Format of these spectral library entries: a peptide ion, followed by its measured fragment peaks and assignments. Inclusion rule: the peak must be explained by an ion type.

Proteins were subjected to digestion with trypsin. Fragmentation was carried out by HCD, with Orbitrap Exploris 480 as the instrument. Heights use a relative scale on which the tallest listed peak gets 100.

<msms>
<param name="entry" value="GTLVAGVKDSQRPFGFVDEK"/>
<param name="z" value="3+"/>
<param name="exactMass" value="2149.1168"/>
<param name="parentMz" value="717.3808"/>
<masses>120.081 129.103 130.087 143.118 147.114 159.077 171.114 228.135 254.151 258.146 272.162 276.157 343.237 371.231 391.186 626.998 655.331 664.691 665.025 712.844 776.896 817.910 854.941 881.461 881.949 890.462 931.484 937.996 939.995 940.497 996.540 1002.516</masses>
<heights>10 54 9 29 22 8 12 7 71 36 29 48 10 15 12 18 19 18 24 10 18 10 71 7 9 100 7 49 32 43 11 8</heights>
<assignment>"imm(F)" "y1-H2O+" "y1-NH3+" "int(VA-CO)" "y1+" "b2+" "int(VA)" "int(VAG)" "b3-H2O+" "y2-H2O+" "b3+" "y2+" "a4+" "b4+" "y3+" "y17+++" "y11++" "y18+++" "y18+++ M+1" "y12++" "y13++" "y14-NH3++" "y15++" "y16-H2O++" "y16-NH3++" "y16++" "y17-NH3++" "b18++" "y17++" "y17++ M+1" "y18++" "b19++"</assignment>
</msms>
Assignment confidence: 0.99